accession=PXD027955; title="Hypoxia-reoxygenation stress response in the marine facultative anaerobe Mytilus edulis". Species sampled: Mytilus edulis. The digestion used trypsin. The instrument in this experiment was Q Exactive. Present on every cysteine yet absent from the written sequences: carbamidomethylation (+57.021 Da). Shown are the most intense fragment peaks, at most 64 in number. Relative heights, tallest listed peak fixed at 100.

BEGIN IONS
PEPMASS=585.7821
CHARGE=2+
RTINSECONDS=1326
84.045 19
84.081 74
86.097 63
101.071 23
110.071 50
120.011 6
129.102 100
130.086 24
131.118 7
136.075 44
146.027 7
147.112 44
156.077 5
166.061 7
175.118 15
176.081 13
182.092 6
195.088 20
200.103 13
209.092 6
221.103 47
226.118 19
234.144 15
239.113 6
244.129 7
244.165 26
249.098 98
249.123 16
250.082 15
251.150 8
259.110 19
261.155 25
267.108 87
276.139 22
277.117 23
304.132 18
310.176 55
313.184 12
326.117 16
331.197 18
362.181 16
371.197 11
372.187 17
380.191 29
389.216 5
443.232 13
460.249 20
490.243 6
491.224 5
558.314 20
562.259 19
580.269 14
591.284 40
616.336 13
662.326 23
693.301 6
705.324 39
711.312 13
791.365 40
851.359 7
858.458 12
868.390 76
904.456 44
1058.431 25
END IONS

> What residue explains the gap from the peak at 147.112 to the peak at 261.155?
Observed difference: 114.043. Matching residue: asparagine (N). Residue mass: 114.043.

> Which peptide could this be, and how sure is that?
EHIEAMAQNK (firm, 99%)

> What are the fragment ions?
147.112 y1; 261.155 y2; 389.216 y3; 460.249 y4; 591.284 y5; 662.326 y6; 791.365 y7; 904.456 y8; 267.108 b2; 380.191 b3; 580.269 b5; 711.312 b6; 129.102 y1-H2O; 130.086 y1-NH3; 244.129 y2-NH3; 372.187 y3-NH3; 249.098 b2-H2O; 362.181 b3-H2O; 491.224 b4-H2O; 562.259 b5-H2O; 693.301 b6-H2O; 239.113 a2; 200.103 int. AQ; 251.150 int. HI; 84.045 imm. E-H2O; 84.081 imm. K-NH3; 86.097 imm. L/I; 101.071 imm. Q; 110.071 imm. H

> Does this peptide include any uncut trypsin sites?
Count: 0.

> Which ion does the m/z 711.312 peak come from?
That's b6 at m/z 711.312, in other words the first 6 residues (EHIEAM), charge 1+.

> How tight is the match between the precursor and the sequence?
Expected m/z 585.7822; deviation -0.2 ppm.